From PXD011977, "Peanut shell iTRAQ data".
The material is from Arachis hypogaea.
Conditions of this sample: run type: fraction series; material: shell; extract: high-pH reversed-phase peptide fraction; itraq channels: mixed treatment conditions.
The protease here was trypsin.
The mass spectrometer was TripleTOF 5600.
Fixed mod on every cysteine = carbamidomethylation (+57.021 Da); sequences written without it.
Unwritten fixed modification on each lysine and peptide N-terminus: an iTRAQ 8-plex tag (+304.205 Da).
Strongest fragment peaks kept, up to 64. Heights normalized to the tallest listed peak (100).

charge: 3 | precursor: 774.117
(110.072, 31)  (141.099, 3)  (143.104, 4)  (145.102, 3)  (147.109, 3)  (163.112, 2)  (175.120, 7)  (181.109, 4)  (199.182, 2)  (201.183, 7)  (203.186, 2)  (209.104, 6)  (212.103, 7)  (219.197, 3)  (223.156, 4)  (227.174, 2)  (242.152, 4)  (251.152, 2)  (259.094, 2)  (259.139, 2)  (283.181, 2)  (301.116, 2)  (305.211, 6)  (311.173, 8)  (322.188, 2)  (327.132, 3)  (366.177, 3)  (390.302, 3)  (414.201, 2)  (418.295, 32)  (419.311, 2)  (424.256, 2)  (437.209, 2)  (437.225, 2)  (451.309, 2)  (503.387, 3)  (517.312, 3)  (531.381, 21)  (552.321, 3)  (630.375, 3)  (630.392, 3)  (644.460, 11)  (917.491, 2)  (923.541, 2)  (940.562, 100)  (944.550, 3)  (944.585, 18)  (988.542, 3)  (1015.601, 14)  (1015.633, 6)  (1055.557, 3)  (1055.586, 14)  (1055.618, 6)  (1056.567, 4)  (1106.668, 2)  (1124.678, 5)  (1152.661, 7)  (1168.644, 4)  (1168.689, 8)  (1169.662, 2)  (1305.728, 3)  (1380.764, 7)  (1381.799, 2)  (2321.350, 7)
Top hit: LILQGDAHIDPNVLQLTR (confidence 99%)
Modified residues: only the fixed ones
Molecular formula: C96[13C]7H174N29[15N]O30
Calculated monoisotopic mass: 2319.3217 Da
Explained intensity: 80%
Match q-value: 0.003
Observed mass: 2319.329 Da
Termini: one end was not made by the enzyme
Residues whose order the peaks leave open: Q4-D6, P11-V13, Q15-T17
Annotated peaks: 110.072 -> imm H, 175.120 -> y1, 181.109 -> internal AH-CO, 199.182 -> internal IL-CO, 209.104 -> internal AH, 212.103 -> internal PN, 223.156 -> internal HI-CO, 227.174 -> internal IL, 242.152 -> internal LQ, 251.152 -> internal HI, 259.139 -> y2-NH3, 301.116 -> internal QGD, 305.211 -> intact tag, 311.173 -> internal PNV, 322.188 -> internal AHI, 327.132 -> internal DPN, 366.177 -> internal HID, 390.302 -> a1, 414.201 -> internal LQGD, 418.295 -> b1, 424.256 -> internal PNVL, 503.387 -> a2, 517.312 -> y4, 531.381 -> b2, 630.392 -> y5, 644.460 -> b3, 923.541 -> y8-NH3, 940.562 -> y8, 944.585 -> b6, 1015.601 -> b7, 1055.586 -> y9, 1124.678 -> a8, 1152.661 -> b8, 1168.689 -> y10, 1305.728 -> y11, 1380.764 -> b10